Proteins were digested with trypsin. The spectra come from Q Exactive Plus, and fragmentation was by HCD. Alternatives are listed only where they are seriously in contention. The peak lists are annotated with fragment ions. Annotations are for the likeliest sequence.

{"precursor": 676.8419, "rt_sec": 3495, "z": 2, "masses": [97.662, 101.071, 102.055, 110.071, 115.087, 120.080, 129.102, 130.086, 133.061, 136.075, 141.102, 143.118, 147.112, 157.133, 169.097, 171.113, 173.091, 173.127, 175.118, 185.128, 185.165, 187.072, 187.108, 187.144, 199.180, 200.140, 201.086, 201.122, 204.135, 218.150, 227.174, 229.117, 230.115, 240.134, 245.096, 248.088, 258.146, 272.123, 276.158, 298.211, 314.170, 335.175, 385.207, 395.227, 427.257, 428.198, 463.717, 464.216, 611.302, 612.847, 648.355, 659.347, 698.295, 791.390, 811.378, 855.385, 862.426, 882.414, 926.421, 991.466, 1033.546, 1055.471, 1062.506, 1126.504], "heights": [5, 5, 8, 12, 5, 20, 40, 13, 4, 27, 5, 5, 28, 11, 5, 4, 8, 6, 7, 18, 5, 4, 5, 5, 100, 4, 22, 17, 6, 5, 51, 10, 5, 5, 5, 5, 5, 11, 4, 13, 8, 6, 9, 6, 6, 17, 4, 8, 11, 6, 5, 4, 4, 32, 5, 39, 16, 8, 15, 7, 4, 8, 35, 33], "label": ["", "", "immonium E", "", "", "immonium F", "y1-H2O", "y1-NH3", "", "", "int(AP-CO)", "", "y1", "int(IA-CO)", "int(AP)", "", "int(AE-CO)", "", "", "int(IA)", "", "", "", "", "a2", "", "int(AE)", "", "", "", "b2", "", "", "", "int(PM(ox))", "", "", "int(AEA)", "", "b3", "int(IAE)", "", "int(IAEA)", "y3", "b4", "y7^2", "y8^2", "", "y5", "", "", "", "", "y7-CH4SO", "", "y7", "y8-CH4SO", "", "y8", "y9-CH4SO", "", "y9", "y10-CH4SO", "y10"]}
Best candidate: IIAEAPM(ox)SETFK - 99%
Modified residues: oxidation on M7
Calculated mass: 1351.6694 Da
Precursor mass error: -0.1 ppm
Share of listed intensity explained: 74%
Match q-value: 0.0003
Neutral mass: 1351.669 Da